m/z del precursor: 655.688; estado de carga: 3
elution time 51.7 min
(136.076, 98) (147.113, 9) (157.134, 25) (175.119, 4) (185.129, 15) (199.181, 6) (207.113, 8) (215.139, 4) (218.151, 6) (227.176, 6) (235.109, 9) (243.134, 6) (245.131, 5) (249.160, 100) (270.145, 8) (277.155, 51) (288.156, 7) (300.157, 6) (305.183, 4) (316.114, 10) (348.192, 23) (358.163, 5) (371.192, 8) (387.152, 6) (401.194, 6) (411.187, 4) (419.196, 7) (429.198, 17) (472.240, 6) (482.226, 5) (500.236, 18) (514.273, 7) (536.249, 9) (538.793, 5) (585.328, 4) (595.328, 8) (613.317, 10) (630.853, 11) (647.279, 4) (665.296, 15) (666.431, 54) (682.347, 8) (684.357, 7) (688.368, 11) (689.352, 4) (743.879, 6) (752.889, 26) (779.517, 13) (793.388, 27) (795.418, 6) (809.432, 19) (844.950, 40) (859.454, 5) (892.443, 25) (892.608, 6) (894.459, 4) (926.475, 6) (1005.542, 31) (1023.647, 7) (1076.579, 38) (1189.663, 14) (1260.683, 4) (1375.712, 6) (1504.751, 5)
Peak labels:
136.08,immonium Y
147.11,y1
157.13,internal AI-CO
185.13,internal AI
207.11,internal YA-CO
215.14,internal IE-CO
218.15,y2
235.11,internal YA
243.13,internal IE
249.16,a2
277.16,b2
288.16,y3-NH3
300.16,internal DAL
305.18,y3
316.11,internal EDA
348.19,b3
358.16,internal IED
371.19,internal DALA
429.20,internal AIED
536.25,y5
538.79,y10++
595.33,y11++
630.85,y12++
647.28,y6-H2O
665.30,y6
688.37,y13++
743.88,y14-H2O++
752.89,y14++
793.39,y7
795.42,b14++
809.43,y15++
844.95,y16++
926.48,y17++
1005.54,y9
1076.58,y10
1189.66,y11
What it could be: {"LYAIEDALALVKEC(+57.02)ASAK": 0.99}
Modifications: carbamidomethylation on C14 | Molecular formula: C87H145N21O28S | Share of listed intensity explained: 73%

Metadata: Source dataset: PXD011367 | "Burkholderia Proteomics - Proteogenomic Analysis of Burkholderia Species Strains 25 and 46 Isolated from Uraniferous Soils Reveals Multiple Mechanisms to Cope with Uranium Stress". In terms of species, the sample is from Burkholderia sp. H5.7(2011). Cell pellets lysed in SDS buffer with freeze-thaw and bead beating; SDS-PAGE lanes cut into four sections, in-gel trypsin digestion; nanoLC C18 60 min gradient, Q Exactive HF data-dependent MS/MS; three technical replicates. Sample conditions: strain: SRS-46; genome: SAMN08567954; material: cells; treatment: untreated (no uranium); dose: 0 µM uranium; time: 1 day; medium: 4 M medium with 0.04% yeast extract. enzyme=trypsin.